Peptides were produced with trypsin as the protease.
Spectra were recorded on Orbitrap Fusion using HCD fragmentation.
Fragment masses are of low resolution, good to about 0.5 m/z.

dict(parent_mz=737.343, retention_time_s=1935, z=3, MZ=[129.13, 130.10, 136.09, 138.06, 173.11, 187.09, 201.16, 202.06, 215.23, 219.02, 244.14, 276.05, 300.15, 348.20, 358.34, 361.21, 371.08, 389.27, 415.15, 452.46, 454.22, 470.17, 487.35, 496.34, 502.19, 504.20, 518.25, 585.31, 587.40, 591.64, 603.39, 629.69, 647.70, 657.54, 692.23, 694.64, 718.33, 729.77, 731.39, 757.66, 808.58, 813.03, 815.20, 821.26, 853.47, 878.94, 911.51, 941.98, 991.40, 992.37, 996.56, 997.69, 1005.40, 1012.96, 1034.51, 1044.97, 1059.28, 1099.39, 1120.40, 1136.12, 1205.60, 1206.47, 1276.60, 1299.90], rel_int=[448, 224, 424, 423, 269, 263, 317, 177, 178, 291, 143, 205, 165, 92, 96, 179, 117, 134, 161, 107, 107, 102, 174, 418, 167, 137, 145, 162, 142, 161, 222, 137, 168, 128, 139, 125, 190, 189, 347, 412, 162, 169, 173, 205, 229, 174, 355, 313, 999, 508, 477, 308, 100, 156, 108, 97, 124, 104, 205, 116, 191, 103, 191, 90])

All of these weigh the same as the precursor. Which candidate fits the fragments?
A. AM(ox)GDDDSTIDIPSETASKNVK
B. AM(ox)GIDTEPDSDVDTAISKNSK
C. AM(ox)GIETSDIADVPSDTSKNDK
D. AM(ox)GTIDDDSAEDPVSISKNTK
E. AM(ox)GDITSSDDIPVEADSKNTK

Which one? C, AM(ox)GIETSDIADVPSDTSKNDK.

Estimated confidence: 99%
Peak annotations:
504.20,y4
692.23,y6
991.40,y9
496.34,y9++
1205.60,y11
603.39,y11++
1276.60,y12
911.51,y17++
996.56,y19++
219.02,b2
276.05,b3
389.27,b4
518.25,b5
821.26,b8
1005.40,b10
1120.40,b11
129.13,y1-H2O
371.08,b4-H2O
731.39,parent-H2O+++
992.37,y9 isotope
1206.47,y11 isotope